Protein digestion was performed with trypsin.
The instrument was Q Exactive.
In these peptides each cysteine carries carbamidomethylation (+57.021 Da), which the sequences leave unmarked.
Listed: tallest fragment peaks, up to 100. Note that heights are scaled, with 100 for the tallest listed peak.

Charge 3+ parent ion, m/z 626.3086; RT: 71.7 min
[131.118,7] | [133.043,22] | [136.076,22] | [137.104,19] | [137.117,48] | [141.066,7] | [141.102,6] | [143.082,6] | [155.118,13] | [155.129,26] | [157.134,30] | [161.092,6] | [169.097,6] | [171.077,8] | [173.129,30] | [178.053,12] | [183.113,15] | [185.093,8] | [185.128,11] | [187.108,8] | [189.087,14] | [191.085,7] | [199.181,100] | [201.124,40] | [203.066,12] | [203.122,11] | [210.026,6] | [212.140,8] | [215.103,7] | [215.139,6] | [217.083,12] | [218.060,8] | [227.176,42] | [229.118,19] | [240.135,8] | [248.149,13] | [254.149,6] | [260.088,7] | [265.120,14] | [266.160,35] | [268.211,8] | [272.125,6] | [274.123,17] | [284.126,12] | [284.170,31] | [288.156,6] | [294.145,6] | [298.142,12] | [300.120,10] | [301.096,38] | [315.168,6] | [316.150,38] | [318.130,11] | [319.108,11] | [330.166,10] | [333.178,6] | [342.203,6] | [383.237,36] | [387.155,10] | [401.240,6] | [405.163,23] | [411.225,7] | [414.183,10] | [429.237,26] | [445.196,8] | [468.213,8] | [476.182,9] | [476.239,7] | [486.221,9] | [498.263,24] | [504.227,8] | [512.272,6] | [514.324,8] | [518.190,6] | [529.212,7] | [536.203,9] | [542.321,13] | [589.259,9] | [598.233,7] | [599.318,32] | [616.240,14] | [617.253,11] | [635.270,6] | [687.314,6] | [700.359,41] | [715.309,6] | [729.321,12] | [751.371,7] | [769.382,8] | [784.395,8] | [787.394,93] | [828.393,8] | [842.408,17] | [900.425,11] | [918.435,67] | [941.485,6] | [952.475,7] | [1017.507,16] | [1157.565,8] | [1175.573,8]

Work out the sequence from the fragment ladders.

In neutral form, the 3+ precursor at m/z 626.3086 has a mass of 1875.904 Da.

From a start of water plus a proton (19.018), the y ions read from the C-terminal end:
y1 155.129: +136.111 = K(+8.01)
y2 284.170: +129.041 = E
y3 383.237: +99.067 = V
y4 498.263: +115.026 = D
y5 599.318: +101.055 = T
y6 700.359: +101.041 = T
y7 787.394: +87.035 = S
y8 918.435: +131.041 = M
y9 1017.507: +99.072 = V
y11 1175.573: +158.066 = tentatively A + S, or G + T, order unknown
Last y ion to MH+: 701.34 = residues left unassigned

b ladder from the N-terminus, baseline proton = 1.007:
b2 227.176: +226.169 = perhaps L/I + L/I
b4 429.237: +202.061 = tentatively A + M, or D + S, order unknown
b5 542.321: +113.084 = L/I

Joining the ladders at b 542.321 and y 1175.573: 160.02 = C(+57.02)

These steps get as far as [226.169][202.061]LC[158.066]VMSTTDVEK[Label:13C(6)15N(2)], leaving the gaps open. Any L could be I.

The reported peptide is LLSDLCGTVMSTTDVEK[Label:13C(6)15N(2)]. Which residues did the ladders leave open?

- LL: calculated 226.168, observed 226.169
- SD: calculated 202.059, observed 202.061
- GT: calculated 158.069, observed 158.066
Total: 1875.905 Da calculated, 1875.904 Da from the precursor.

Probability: 99%
Fragment annotation:
y1	155.129
y2	284.170
y3	383.237
y4	498.263
y5	599.318
y6	700.359
y7	787.394
y8	918.435
y9	1017.507
y11	1175.573
b2	227.176
b4	429.237
b5	542.321
y1-H2O	137.117
y2-H2O	266.160
y7-H2O	769.382
y8-H2O	900.425
y11-H2O	1157.565
b4-H2O	411.225
b8-H2O	842.408
b9-H2O	941.485
a2	199.181
a4	401.240
a5	514.324
int. ST-CO	161.092
int. ST-H2O	171.077
int. LS-CO	173.129
int. LS-H2O	183.113
int. DV-CO	187.108
int. ST	189.087
int. LS	201.124
int. SD	203.066
int. DV	215.103
int. TD	217.083
int. CG	218.060
int. DL	229.118
int. LC	274.123
int. LSD-H2O	298.142
int. TTD-H2O	300.120
int. CGT-H2O	301.096
int. LSD	316.150
int. TTD	318.130
int. CGT	319.108
int. STTD	405.163
int. TDVE	445.196
int. SDLC	476.182
C(cam) immonium	133.043